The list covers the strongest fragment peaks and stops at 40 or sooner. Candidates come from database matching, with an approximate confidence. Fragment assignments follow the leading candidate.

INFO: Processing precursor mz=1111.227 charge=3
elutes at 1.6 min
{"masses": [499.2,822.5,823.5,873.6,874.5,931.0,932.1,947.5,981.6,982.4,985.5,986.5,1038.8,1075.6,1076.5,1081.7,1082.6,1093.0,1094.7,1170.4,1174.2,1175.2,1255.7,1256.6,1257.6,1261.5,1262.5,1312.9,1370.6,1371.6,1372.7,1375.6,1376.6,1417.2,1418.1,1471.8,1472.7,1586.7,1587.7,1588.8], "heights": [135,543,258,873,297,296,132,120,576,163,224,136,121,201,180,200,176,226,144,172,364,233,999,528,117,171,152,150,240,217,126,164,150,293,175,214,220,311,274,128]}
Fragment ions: 1255.7 -> y21++; 873.6 -> y14++; 981.6 -> y16++; 822.5 -> b8+; 1174.2 -> y20++; 1586.7 -> b15+; 931.0 -> y15++; 1417.2 -> y24++; 1587.7 -> b15+ M+1; 823.5 -> b8+ M+1; 1370.6 -> b13+; 985.5 -> b9+; 1371.6 -> b13+ M+1; 1471.8 -> b14+; 1075.6 -> y9+; 1081.7 -> y18++; 1170.4 -> b11+; 1261.5 -> y10+; 1375.6 -> y11+; 1262.5 -> y10+ M+1; 1376.6 -> y11+ M+1; 986.5 -> b9+ M+1; 499.2 -> b5+
Possible peptides:
1. IISGQPLIYGQSITDPC[Carbamidomethyl]LNWEDTEVLLEK (0.90)
Modified residues: carbamidomethylation on C17; Molecular formula: C149H235N35O49S; Monoisotopic mass: 3330.6694 Da; Matched intensity: 69%; Bond coverage: 10 of 28; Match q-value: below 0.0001

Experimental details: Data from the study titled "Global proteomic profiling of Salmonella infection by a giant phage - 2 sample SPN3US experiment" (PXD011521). Protein digestion was performed with trypsin. The spectra were recorded on LTQ Orbitrap Velos. Fragment tolerance: 0.5 m/z.